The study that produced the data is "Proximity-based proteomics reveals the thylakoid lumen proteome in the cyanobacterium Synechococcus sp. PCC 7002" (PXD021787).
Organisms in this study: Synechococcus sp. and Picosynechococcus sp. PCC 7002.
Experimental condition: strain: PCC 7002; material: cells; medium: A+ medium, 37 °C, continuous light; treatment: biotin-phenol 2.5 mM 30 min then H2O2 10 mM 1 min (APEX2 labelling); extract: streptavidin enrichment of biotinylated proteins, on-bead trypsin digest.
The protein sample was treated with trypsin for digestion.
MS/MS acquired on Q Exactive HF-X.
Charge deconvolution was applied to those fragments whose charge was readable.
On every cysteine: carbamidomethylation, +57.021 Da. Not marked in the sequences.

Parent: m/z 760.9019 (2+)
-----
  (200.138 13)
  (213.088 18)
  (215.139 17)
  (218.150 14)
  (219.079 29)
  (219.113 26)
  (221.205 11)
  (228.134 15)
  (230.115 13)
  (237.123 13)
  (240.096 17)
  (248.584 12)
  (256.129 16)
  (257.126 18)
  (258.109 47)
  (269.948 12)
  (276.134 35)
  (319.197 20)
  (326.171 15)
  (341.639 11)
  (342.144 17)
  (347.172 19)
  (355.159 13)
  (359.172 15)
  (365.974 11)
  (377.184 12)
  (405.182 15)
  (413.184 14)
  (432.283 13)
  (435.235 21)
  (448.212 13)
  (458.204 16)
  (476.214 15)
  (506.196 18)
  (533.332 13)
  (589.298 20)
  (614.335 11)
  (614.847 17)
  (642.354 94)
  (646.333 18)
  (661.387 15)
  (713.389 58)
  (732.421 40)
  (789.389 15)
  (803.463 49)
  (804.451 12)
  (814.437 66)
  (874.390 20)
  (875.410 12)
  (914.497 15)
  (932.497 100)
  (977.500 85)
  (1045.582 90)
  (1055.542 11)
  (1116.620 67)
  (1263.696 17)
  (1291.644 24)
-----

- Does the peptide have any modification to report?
  Yes, modified as follows: deamidation on Q1.

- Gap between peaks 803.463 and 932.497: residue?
  Observed 129.034, residue mass 129.043, matched to glutamate (E).

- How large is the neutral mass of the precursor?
  1519.789 Da, found by subtracting 1.00728 from the m/z and multiplying the difference by 2.

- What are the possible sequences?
  Q[+0.9840]GAFALEAAQTLTAK, 99%

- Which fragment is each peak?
  y2-H2O+ (200.138), internal TL (215.139), y2+ (218.150), internal AF (219.113), a3+ (230.115), b3-H2O+ (240.096), b3+ (258.109), internal GAF (276.134), y3+ (319.197), internal GAFA (347.172), a4+ (377.184), b4+ (405.182), y4+ (432.283), b5-H2O+ (458.204), b5+ (476.214), y5+ (533.332), b6+ (589.298), y6+ (661.387), y7+ (732.421), b8+ (789.389), y8+ (803.463), y9-H2O+ (914.497), y9+ (932.497), y10+ (1045.582), y11+ (1116.620), y12+ (1263.696)

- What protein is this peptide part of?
  C-phycocyanin subunit alpha (cpcA, P03943, Picosynechococcus sp.), residues 33 to 47.

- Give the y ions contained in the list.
  y2, y3, y4, y5, y6, y7, y8, y9, y10, y11 and y12.